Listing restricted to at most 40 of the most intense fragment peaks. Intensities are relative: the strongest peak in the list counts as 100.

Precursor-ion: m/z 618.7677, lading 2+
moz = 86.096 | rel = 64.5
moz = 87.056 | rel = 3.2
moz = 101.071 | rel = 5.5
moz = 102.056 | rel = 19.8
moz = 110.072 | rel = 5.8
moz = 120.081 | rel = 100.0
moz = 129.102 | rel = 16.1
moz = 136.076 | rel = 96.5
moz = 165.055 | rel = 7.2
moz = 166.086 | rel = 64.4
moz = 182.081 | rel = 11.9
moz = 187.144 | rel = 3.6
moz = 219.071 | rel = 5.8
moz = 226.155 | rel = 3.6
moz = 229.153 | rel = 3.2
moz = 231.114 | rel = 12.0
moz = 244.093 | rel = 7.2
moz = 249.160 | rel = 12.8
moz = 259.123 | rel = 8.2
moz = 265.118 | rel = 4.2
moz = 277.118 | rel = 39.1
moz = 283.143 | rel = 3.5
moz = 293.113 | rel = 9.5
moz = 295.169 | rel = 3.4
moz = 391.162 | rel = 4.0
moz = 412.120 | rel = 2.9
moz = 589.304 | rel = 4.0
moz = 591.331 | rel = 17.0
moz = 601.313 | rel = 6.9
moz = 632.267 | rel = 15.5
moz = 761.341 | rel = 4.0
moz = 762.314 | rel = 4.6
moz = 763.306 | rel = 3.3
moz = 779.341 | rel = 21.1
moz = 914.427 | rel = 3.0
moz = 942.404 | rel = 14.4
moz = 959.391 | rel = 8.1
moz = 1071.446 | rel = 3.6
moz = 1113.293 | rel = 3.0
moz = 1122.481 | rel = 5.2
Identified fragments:
m/z 87.056: N immonium
m/z 102.056: E immonium
m/z 120.081: F immonium
m/z 136.076: Y immonium
m/z 166.086: y(1)
m/z 244.093: int(EN)
m/z 265.118: int(YE-CO)
m/z 277.118: y(2)-H2O
m/z 293.113: int(YE)
m/z 391.162: int(NEF)
m/z 632.267: b(5)
m/z 762.314: b(6)-NH3
m/z 779.341: b(6)
m/z 942.404: b(7)
m/z 1071.446: b(8)
First choice: KMENEFYEF
Match confidence: 99%
PTMs: none
Monoisotopic mass: 1235.5169 Da
Bonds covered: 4 of 8
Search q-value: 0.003
Protein match: Heparan sulfate 2-O-sulfotransferase 1 (HS2ST1, Q7LGA3)
Neutral mass: 1235.521 Da

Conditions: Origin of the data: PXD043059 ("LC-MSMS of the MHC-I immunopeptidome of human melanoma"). Sample source (organism): Homo sapiens. Conditions of this sample: extract: MHC class I immunoprecipitated peptides. Sample preparation did not include digestion with a protease. MS used: orbitrap.